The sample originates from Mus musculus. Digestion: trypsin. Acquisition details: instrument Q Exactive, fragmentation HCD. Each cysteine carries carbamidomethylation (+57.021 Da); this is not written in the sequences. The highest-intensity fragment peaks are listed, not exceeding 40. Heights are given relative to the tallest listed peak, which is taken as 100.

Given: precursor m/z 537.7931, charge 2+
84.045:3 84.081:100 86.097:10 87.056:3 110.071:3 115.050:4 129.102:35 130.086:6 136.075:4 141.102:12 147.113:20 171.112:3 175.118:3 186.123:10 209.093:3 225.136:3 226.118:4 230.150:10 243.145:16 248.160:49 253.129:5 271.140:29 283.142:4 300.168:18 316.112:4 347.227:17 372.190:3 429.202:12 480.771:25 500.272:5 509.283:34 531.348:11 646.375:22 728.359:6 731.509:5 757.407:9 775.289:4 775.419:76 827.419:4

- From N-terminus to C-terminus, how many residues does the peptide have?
  Residues: 9.

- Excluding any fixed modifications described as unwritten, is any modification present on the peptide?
  Yes, list a diglycine remnant of ubiquitin on K2.

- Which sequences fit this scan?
  1. GK(+114.04)EDALVTK | 99%

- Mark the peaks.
  147.113 = y1; 248.160 = y2; 347.227 = y3; 531.348 = y5; 646.375 = y6; 775.419 = y7; 509.283 = y8^2; 300.168 = b2; 429.202 = b3; 728.359 = b6; 827.419 = b7; 129.102 = y1-H2O; 130.086 = y1-NH3; 230.150 = y2-H2O; 757.407 = y7-H2O; 500.272 = y8-H2O^2; 283.142 = b2-NH3; 316.112 = EDA internal; 372.190 = K(+114.04)E internal; 84.045 = immonium E-H2O; 84.081 = immonium K-NH3; 86.097 = immonium L/I

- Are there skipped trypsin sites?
  Zero missed sites.

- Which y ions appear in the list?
  y1, y2, y3, y5, y6, y7 and y8.